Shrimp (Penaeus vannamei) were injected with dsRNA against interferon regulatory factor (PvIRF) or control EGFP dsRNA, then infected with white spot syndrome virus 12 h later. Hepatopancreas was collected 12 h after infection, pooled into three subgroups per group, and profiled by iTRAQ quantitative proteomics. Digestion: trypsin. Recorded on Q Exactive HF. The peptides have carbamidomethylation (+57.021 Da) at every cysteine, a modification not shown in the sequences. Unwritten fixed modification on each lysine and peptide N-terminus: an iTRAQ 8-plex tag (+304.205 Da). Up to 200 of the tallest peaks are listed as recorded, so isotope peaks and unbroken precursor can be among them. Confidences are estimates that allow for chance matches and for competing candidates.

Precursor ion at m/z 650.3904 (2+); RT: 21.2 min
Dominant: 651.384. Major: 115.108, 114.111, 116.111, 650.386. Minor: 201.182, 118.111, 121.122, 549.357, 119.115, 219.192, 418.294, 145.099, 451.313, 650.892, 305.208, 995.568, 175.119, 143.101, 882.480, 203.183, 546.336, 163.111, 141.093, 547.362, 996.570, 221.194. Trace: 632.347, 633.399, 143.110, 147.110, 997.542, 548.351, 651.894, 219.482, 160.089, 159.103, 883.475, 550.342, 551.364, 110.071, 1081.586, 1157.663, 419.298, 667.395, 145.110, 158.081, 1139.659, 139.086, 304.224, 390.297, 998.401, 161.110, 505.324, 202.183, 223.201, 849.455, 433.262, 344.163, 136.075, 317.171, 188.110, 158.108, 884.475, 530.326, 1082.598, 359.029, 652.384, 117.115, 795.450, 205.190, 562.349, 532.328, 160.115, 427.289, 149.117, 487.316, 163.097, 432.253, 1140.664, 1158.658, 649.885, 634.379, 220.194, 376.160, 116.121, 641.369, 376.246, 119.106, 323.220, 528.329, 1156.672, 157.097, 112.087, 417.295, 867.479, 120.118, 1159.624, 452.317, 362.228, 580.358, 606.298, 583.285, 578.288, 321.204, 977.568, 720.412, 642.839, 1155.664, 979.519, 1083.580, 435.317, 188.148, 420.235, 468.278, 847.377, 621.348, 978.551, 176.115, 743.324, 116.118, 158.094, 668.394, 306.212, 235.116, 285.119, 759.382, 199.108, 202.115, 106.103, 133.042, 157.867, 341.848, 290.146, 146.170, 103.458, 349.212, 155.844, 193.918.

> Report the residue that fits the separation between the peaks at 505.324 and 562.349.
Spacing 57.025 -> glycine (G), residue mass 57.021.

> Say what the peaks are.
* 451.313 = y1
* 580.358 = y2
* 667.395 = y3
* 795.450 = y5
* 882.480 = y6
* 418.294 = b1
* 505.324 = b2
* 562.349 = b3
* 720.412 = b5
* 849.455 = b6
* 487.316 = b2-H2O
* 390.297 = a1
* 641.369 = precursor-H2O 2+
* 650.386 = precursor 2+
* 305.208 = tag ion
* 114.111 = reporter
* 115.108 = reporter
* 116.111 = reporter
* 116.118 = reporter
* 116.121 = reporter
* 117.115 = reporter
* 118.111 = reporter
* 119.106 = reporter
* 119.115 = reporter
* 120.118 = reporter
* 121.122 = reporter
* 306.212 = tag ion M+1
* 419.298 = b1 M+1
* 452.317 = y1 M+1
* 650.892 = precursor 2+ M+1
* 668.394 = y3 M+1

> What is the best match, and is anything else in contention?
ISGASEK
ID confidence: 0.99

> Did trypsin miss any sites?
Count: 0.

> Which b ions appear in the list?
b1, b2, b3, b5 and b6.

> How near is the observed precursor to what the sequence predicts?
Calc. m/z 650.3900, error +0.5 ppm.

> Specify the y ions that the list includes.
y1, y2, y3, y5 and y6.